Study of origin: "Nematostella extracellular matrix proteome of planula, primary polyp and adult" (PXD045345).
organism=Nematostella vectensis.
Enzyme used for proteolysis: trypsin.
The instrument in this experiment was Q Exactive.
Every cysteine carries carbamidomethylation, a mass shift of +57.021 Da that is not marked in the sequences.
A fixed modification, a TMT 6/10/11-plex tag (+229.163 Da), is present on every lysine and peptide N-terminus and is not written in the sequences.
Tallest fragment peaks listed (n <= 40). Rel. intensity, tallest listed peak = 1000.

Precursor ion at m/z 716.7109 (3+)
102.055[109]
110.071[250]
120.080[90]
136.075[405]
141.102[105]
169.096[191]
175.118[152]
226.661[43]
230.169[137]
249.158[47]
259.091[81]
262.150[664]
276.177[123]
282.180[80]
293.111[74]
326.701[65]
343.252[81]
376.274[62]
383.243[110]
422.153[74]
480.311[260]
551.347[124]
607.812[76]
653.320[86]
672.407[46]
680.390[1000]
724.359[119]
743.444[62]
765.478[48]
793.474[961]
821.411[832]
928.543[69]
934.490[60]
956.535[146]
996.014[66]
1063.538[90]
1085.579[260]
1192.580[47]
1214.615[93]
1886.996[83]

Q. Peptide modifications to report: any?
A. Modifications to report: none.

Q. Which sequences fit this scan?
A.
#1 LHAELYEELPALYDSR (99%)

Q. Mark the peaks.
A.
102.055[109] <Imm-E>
110.071[250] <Imm-H>
120.080[90] <n/a>
136.075[405] <Imm-Y>
141.102[105] <internal PA-CO>
169.096[191] <internal PA>
175.118[152] <y1>
226.661[43] <n/a>
230.169[137] <tag ion>
249.158[47] <n/a>
259.091[81] <internal EE>
262.150[664] <y2>
276.177[123] <b3^2>
282.180[80] <internal LPA>
293.111[74] <internal YE>
326.701[65] <n/a>
343.252[81] <b1>
376.274[62] <n/a>
383.243[110] <n/a>
422.153[74] <internal YEE>
480.311[260] <b2>
551.347[124] <b3>
607.812[76] <b8^2>
653.320[86] <y5>
672.407[46] <n/a>
680.390[1000] <b4>
724.359[119] <y6>
743.444[62] <n/a>
765.478[48] <a5>
793.474[961] <b5>
821.411[832] <y7>
928.543[69] <a6>
934.490[60] <y8>
956.535[146] <b6>
996.014[66] <n/a>
1063.538[90] <y9>
1085.579[260] <b7>
1192.580[47] <y10>
1214.615[93] <b8>
1886.996[83] <n/a>

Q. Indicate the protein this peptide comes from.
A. SH3 domain-containing protein (NEMVEDRAFT_v1g246594, A7SPL1), residues 405 to 420.